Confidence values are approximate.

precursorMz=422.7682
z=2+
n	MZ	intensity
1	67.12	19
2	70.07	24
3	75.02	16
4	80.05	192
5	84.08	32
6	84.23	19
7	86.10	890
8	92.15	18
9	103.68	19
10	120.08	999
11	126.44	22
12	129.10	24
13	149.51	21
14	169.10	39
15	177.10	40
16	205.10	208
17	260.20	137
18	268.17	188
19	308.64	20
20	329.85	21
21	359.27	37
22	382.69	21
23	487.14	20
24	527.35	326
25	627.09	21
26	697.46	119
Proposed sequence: FGLPAVLK
Estimated probability: 99%
Calculated mass: 843.5218 Da
Cleavages seen: 5 of 7
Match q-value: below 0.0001
Protein match: N5-carboxyaminoimidazole ribonucleotide synthase (purK, A0A060HMB6)
Protein positions: 112-119
Organism: Nitrososphaera viennensis
Residues the ladder does not order: P4-A5, L7-K8
Peak labels:
immonium P 70.07
immonium K-NH3 84.08
immonium L/I 86.10
immonium F 120.08
y1-H2O 129.10
int(PA) 169.10
a2 177.10
b2 205.10
y2 260.20
int(GLP) 268.17
y3 359.27
y5 527.35
y7 697.46

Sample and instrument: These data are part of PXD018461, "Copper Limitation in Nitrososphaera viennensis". The sample originates from Nitrososphaera viennensis EN76. Biomass filtered, bead-beating lysis, TRIzol protein extraction, methanol/acetone wash, in-solution Lys-C/trypsin digestion, desalting; 0.5 µg peptides on EASY-Spray C18, label-free DDA HCD on Q Exactive Plus. Recorded for this sample: strain: EN76; material: cells; treatment: copper limitation (TETA chelator); time: 13 days; extract: TRIzol protein extract. Peptides were produced with trypsin as the protease. Which instrument? Q Exactive Plus. Multiply charged fragments may be listed at their singly charged m/z, since the data were charge-deconvoluted.